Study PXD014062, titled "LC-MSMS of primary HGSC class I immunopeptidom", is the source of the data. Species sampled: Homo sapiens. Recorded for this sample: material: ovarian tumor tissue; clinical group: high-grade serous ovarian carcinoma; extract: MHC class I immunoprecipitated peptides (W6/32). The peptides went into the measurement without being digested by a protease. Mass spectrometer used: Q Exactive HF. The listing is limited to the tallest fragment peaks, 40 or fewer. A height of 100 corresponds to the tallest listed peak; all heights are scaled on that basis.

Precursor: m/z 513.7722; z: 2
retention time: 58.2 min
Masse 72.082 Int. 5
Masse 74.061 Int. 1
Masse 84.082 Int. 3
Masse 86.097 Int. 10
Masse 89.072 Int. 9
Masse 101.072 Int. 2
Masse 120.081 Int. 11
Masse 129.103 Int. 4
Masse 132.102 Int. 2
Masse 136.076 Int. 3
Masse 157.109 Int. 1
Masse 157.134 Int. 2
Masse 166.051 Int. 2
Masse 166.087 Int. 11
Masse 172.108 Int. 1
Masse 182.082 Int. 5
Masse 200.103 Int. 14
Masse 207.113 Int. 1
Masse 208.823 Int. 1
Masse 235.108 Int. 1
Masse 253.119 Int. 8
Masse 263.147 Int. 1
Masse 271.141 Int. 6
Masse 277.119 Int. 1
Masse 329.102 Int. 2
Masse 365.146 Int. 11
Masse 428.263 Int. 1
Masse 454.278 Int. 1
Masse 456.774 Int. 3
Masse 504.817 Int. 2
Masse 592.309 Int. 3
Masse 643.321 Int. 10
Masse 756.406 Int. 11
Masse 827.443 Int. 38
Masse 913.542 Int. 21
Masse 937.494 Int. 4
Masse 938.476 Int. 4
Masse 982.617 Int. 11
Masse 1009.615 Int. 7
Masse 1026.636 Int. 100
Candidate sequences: {"AQAISRFAY": "99%"}
Precursor mass error: +0.4 ppm | Explained intensity: 39% | Bond coverage: 5 of 8 | Organism: Homo sapiens | Observed mass: 1025.530 Da | Order not fixed by the main ion series: A1-Q2, S5-F7
Peak annotations: y7 at 827.443; b2 at 200.103; y6 at 756.406; imm. F at 120.081; y5 at 643.321; imm. L/I at 86.097; y2 at 253.119; b3 at 271.141; y1 at 182.082; y8-H2O at 937.494; y8-NH3 at 938.476; imm. Y at 136.076; imm. Q at 101.072; a2 at 172.108; AISR internal at 428.263; y2-H2O at 235.108